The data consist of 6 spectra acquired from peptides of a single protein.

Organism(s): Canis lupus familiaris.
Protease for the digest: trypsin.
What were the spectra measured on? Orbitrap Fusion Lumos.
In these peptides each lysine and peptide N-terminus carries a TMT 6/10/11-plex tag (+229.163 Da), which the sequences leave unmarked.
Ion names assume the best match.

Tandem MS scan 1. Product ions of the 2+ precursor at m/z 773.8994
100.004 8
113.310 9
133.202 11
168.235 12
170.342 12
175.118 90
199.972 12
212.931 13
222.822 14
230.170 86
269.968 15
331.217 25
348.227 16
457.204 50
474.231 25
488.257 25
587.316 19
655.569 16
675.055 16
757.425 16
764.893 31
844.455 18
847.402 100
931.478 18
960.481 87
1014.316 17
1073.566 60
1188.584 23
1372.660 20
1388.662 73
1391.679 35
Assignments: y(1) = 175.118, cleaved tag = 230.170, a(1) = 331.217, y(4)-NH3 = 457.204, y(4) = 474.231, b(2) = 488.257, y(5) = 587.316, y(7) = 757.425, p-H2O++ = 764.893, y(8) = 844.455, b(6) = 847.402, y(9) = 931.478, b(7) = 960.481, b(8) = 1073.566, y(11) = 1188.584, b(11) = 1372.660
Call: EEQSSGLLPSDR [99%]

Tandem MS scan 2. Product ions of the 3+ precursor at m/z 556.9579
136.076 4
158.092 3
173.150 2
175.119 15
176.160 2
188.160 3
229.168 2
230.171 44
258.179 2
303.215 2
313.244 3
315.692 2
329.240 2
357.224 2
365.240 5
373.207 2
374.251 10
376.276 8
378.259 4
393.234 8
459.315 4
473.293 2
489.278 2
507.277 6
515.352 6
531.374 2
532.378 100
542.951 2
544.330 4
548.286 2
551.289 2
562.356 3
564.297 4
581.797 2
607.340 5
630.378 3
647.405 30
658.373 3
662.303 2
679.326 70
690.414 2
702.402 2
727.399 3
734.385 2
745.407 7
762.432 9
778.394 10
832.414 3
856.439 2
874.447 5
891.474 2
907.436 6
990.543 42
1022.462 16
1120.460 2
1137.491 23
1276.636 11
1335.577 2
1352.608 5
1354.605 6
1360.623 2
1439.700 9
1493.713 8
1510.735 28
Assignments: immonium Y = 136.076, y(1)-NH3 = 158.092, y(1) = 175.119, cleaved tag = 230.171, y(2)-NH3++ = 258.179, y(3)-NH3++ = 315.692, a(1) = 365.240, y(4)-NH3++ = 373.207, b(1) = 393.234, internal DK = 473.293, b(2) = 507.277, y(2)-NH3 = 515.352, y(2) = 532.378, b(3) = 564.297, y(8)++ = 581.797, y(3)-NH3 = 630.378, y(3) = 647.405, b(4)-NH3 = 662.303, b(4) = 679.326, y(4)-NH3 = 745.407, y(4) = 762.432, b(5) = 778.394, y(5)-NH3 = 874.447, y(5) = 891.474, b(6) = 907.436, y(6) = 990.543, b(7) = 1022.462, b(8)-NH3 = 1120.460, b(8) = 1137.491, y(9) = 1276.636
Call: YNGDVEDDKR [99%]

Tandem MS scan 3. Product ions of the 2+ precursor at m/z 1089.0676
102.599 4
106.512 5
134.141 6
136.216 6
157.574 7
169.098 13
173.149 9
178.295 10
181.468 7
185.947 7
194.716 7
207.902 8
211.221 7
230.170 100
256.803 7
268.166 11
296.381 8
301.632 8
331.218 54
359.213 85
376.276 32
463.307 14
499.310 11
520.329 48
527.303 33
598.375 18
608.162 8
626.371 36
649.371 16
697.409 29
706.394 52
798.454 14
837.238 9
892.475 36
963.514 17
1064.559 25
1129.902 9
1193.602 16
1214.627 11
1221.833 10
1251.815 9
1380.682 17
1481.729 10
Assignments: internal PA = 169.098, cleaved tag = 230.170, internal PAV = 268.166, a(1) = 331.218, b(1) = 359.213, y(1) = 376.276, y(2) = 463.307, a(3) = 499.310, y(3) = 520.329, b(3) = 527.303, a(4) = 598.375, b(4) = 626.371, y(4) = 649.371, b(5) = 697.409, y(5) = 706.394, b(6) = 798.454, y(6) = 892.475, y(7) = 963.514, y(8) = 1064.559, y(9) = 1193.602, b(9) = 1214.627
Call: EPAVATWETAWGEGSK [99%]

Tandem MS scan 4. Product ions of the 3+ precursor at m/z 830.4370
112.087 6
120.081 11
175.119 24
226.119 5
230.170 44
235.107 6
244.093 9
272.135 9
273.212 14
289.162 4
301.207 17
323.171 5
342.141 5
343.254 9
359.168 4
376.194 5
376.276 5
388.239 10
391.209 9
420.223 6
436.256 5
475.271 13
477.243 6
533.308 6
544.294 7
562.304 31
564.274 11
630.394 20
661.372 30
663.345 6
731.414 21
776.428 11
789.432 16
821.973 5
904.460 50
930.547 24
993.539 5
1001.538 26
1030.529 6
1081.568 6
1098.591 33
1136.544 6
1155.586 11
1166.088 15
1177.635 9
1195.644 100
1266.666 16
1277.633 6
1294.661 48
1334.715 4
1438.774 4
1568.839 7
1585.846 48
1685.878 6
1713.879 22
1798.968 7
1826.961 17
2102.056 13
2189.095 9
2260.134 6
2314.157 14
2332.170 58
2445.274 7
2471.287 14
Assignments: immonium R-NH3 = 112.087, immonium F = 120.081, y(1) = 175.119, internal PQ = 226.119, cleaved tag = 230.170, internal FS = 235.107, internal QD = 244.093, y(2)-NH3 = 272.135, a(1) = 273.212, y(2) = 289.162, b(1) = 301.207, y(6)-H2O++ = 323.171, y(3)-NH3 = 359.168, y(3) = 376.194, b(2) = 388.239, internal FSR = 391.209, internal PPPQ = 420.223, internal PPQL = 436.256, b(3) = 475.271, y(4) = 477.243, internal PPPQL = 533.308, b(4)-H2O = 544.294, b(4) = 562.304, y(5) = 564.274, b(5) = 661.372, y(6) = 663.345, y(7) = 776.428, b(6) = 789.432, b(7) = 904.460, y(9) = 1001.538, y(10)-NH3 = 1081.568, y(10) = 1098.591, y(11)-H2O = 1177.635, y(11) = 1195.644, a(10) = 1266.666, b(10)-NH3 = 1277.633, b(10) = 1294.661, y(12)-NH3 = 1334.715, y(13) = 1438.774, a(14) = 1685.878, b(14) = 1713.879, a(15) = 1798.968, b(15) = 1826.961, y(19) = 2102.056, y(20) = 2189.095
Call: ASSSVQDFSRPPPQLVSTSNR [99%]

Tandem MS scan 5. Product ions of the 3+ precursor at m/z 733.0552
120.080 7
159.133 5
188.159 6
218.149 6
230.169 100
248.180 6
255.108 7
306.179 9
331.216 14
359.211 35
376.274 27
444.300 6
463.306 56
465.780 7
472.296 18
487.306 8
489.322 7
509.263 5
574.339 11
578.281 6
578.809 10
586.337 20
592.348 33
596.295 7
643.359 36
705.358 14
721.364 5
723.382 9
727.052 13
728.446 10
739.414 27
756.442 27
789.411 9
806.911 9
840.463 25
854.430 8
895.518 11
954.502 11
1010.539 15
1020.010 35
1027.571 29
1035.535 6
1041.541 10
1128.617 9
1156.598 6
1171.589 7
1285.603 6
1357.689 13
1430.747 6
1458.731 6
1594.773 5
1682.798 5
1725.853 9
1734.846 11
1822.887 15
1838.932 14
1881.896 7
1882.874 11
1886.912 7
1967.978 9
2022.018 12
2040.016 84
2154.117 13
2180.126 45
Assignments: immonium F = 120.080, cleaved tag = 230.169, a(1) = 331.216, b(1) = 359.211, y(1) = 376.274, a(2) = 444.300, y(2) = 463.306, b(2) = 472.296, y(3)-H2O = 574.339, b(8)++ = 578.809, b(3) = 586.337, y(3) = 592.348, b(4) = 643.359, p-H2O+++ = 727.052, a(5) = 728.446, y(4) = 739.414, b(5) = 756.442, y(5) = 840.463, y(13)-H2O++ = 854.430, b(6)-NH3 = 895.518, y(6) = 954.502, b(7)-NH3 = 1010.539, b(7) = 1027.571, y(7) = 1041.541, y(9) = 1285.603, b(10) = 1357.689, a(11) = 1430.747, b(11) = 1458.731, y(12)-NH3 = 1594.773, y(13) = 1725.853, b(13) = 1734.846, y(14) = 1838.932
Call: EINGIRDESNTFESK [99%]

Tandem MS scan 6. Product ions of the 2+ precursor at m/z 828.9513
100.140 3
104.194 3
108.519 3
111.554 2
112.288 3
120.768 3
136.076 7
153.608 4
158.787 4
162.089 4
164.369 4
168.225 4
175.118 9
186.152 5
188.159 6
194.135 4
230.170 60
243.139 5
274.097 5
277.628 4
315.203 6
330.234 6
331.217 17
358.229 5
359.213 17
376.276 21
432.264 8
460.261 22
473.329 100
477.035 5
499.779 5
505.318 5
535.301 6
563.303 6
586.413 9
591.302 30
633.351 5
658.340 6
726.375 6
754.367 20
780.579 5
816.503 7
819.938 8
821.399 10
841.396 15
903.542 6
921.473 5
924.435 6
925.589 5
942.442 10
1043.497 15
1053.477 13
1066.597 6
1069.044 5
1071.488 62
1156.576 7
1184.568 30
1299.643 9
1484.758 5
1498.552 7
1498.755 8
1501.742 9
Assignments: immonium Y = 136.076, cleaved tag = 230.170, a(1) = 331.217, b(1) = 359.213, y(1) = 376.276, a(2) = 432.264, b(2) = 460.261, y(2) = 473.329, a(3) = 563.303, y(3) = 586.413, b(3) = 591.302, b(4) = 754.367, y(5) = 816.503, p-H2O++ = 819.938, b(5) = 841.396, y(6) = 903.542, b(6)-H2O = 924.435, b(6) = 942.442, a(7) = 1043.497, b(7)-H2O = 1053.477, y(7) = 1066.597, b(7) = 1071.488, a(8) = 1156.576, b(8) = 1184.568
Call: ETMYSTEIPK [99%]

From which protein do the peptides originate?
LIM domain 7 (LMO7, A0A8C0QLF0).